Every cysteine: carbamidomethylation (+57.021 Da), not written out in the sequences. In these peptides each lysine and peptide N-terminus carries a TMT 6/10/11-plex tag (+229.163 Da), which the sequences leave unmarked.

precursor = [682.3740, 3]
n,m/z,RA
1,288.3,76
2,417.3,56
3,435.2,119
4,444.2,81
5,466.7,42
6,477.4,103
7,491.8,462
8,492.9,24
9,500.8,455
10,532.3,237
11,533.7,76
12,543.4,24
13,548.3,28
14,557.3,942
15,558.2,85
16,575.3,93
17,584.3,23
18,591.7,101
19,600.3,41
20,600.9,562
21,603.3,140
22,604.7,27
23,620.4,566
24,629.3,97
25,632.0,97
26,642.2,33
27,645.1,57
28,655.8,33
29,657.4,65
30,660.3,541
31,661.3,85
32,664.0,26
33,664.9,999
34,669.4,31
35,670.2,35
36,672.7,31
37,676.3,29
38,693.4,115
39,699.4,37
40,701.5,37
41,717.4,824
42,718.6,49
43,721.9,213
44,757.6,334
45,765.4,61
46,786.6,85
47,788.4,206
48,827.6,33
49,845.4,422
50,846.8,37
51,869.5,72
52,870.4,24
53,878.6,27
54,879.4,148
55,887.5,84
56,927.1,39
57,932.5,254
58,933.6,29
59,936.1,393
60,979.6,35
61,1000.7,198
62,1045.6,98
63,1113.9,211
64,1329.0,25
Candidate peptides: {"LSQVETLISGAGGADEIR": "very high, 99%"}
PTMs: only the fixed ones; Chemical formula: C84[13C]4H150N23[15N]O31; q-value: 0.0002; Protein match: Uncharacterized protein (PAPYR_3173, A0ABQ8US47); Residues: 25-42; Neutral mass: 2044.100 Da; Order taken from the database: L1-V4
Matched peaks: 664.9 b11++ | 717.4 y7+ | 620.4 b10-H2O++ | 600.9 b9++ | 660.3 y6+ | 500.8 b7++ | 845.4 y9+ | 936.1 b17++ | 757.6 b14++ | 932.5 y10+ | 532.3 y4+ | 721.9 b13++ | 788.4 y8+ | 1000.7 b7+ | 879.4 b16++ | 603.3 y5+ | 693.4 b12++ | 1045.6 y11+ | 629.3 b10++ | 786.6 b5+ | 661.3 y6+ 13C | 887.5 b6+ | 444.2 b6++ | 288.3 y2+ | 869.5 b6-H2O+ | 657.4 b4+ | 417.3 y3+ | 718.6 y7+ 13C | 466.7 y10++ | 927.1 b17-H2O++ | 699.4 y7-H2O+ | 933.6 y10+ 13C | 870.4 b6-H2O+ 13C

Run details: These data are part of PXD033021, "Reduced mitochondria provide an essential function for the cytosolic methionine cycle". In terms of species, the sample is from Paratrimastix pyriformis. The study maps the subcellular proteome of the free-living anaerobic flagellate Paratrimastix pyriformis, which has reduced mitochondria, using LOPIT. Differential centrifugation fractions were TMT-labelled, pooled into one multiplex and split into high-pH reversed-phase fractions, to assign proteins to organelles including those of one-carbon folate metabolism. Sample conditions: material: cells; tmt channels: differential centrifugation subcellular fractions (LOPIT). Digestion was done with trypsin. Which instrument and fragmentation? Orbitrap Fusion and CID. The fragment scans are low resolution (about ±0.5 m/z).